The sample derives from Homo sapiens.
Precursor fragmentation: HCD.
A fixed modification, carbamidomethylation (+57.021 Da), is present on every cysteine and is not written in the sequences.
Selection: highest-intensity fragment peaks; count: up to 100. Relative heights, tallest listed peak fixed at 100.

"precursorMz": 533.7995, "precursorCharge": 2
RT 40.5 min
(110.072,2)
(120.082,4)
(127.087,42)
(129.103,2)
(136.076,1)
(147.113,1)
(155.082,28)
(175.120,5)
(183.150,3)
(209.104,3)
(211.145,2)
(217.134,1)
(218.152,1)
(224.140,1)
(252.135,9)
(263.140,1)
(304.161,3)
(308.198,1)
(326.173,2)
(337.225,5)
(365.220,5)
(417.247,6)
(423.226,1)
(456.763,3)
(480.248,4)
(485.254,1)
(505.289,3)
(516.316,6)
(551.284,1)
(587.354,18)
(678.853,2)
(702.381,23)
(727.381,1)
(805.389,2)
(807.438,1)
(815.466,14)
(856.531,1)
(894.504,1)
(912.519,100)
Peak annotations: 175.120: y1 | 304.161: y2 | 417.247: y3 | 516.316: y4 | 587.354: y5 | 702.381: y6 | 815.466: y7 | 912.519: y8 | 456.763: y8^2 | 505.289: y9^2 | 155.082: b2 | 252.135: b3 | 365.220: b4 | 480.248: b5 | 551.284: b6 | 894.504: y8-18 | 127.087: a2 | 224.140: a3 | 337.225: a4 | 183.150: int(PL-28) | 211.145: int(PL) | 308.198: int(PPL) | 326.173: int(PLD) | 423.226: int(PPLD)
Leading candidate: GPPLDAVLER - very strong, 99%
Error: +2.4 ppm
Share of listed intensity explained: 92%
Organism: Homo sapiens